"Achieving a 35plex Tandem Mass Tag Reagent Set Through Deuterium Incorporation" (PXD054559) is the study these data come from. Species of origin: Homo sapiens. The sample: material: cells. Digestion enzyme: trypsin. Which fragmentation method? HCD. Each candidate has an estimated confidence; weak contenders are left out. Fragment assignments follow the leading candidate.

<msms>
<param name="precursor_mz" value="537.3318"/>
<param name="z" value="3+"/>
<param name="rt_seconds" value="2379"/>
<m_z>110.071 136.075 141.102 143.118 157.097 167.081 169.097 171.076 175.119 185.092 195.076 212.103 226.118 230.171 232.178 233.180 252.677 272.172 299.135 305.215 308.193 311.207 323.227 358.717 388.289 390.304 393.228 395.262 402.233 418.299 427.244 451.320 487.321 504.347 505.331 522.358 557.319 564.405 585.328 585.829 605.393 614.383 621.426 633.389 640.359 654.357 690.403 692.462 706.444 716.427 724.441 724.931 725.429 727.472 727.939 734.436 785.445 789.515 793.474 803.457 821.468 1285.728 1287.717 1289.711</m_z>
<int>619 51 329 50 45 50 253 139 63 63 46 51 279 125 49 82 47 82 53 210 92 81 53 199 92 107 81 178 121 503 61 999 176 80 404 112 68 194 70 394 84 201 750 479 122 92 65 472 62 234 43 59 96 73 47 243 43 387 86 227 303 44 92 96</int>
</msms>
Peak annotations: 141.102 [int(PA-CO)]; 157.097 [int(SP-CO)]; 167.081 [int(SP-H2O)]; 169.097 [int(PA)]; 185.092 [int(SP)]; 226.118 [int(PAG)]; 305.215 [tag ion]; 390.304 [a1]; 395.262 [y5²⁺]; 418.299 [b1]; 451.320 [y1]; 487.321 [b2-H2O]; 505.331 [b2]; 564.405 [y2]; 605.393 [a3]; 621.426 [y3]; 633.389 [b3]; 692.462 [y4]; 706.444 [a4]; 716.427 [b4-H2O]; 734.436 [b4]; 789.515 [y5]; 793.474 [a5]; 803.457 [b5-H2O]; 821.468 [b5]
Possible identities:
1. (+304.21)-LSQTSPAGLK(+304.21) - very high, 99%
PTMs: a TMTpro tag on the N-terminus and a TMTpro tag on K10 | Chemical formula: C59[13C]14H126N14[15N]4O21 | Calculated monoisotopic mass: 1608.9696 Da | Bond coverage: 9 of 9 | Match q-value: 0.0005 | Species: Homo sapiens | Stretches of unproven order: none